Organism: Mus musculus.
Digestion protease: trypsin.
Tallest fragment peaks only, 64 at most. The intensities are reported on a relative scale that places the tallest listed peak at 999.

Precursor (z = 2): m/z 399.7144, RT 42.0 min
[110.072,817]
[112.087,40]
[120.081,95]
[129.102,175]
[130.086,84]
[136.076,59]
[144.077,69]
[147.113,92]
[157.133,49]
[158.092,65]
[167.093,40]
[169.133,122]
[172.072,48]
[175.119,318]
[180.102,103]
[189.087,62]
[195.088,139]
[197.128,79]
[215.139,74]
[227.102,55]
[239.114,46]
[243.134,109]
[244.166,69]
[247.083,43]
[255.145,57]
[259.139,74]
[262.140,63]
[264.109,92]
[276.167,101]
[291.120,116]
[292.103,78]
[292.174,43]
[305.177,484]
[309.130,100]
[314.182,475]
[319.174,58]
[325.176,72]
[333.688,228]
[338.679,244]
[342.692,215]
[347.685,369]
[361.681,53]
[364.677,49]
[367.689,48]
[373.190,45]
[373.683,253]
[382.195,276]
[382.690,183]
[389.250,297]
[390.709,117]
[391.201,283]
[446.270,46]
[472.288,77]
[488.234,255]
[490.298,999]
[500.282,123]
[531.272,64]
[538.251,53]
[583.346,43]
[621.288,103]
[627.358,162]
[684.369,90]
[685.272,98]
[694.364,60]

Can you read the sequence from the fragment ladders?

Converting the precursor at m/z 399.7144 (2+) to neutral mass gives 797.414 Da.

The y ions, taken from the C-terminus, build up from water plus a proton (19.018):
y1 175.119: +156.101 = R
y2 276.167: +101.048 = T
y3 389.250: +113.083 = L/I
y4 490.298: +101.048 = T
y5 627.358: +137.060 = H
Between the last y ion and the whole peptide (MH+): 171.06 = a mass that would fit G + N

b ladder, starting at 1.007 for a proton, read from the N-terminus:
b2 172.072: +171.065 = a mass that would fit G + N
b3 309.130: +137.058 = H

The steps fix (171.065 Da)HTLTR, where a mass stands for residues that they leave open. L = Leu or Ile.

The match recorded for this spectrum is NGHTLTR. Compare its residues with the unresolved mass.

NG accounts for the 171.065 gap (calc. 171.064).
Peptide mass: 797.414 Da (calculated).

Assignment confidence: 99%
Annotated peaks: H immonium 110.07; R-NH3 immonium 112.09; a2 144.08; y1-NH3 158.09; int(GH-CO) 167.09; b2 172.07; y1 175.12; int(GH) 195.09; int(TL-H2O) 197.13; int(TL) 215.14; int(HT) 239.11; y2-NH3 259.14; y2 276.17; b3-H2O 291.12; b3-NH3 292.10; y5-H2O++ 305.18; b3 309.13; y5++ 314.18; y6-H2O++ 333.69; y6++ 342.69; y3 389.25; parent-H2O++ 390.71; parent-NH3++ 391.20; y4-H2O 472.29; y4 490.30; y5 627.36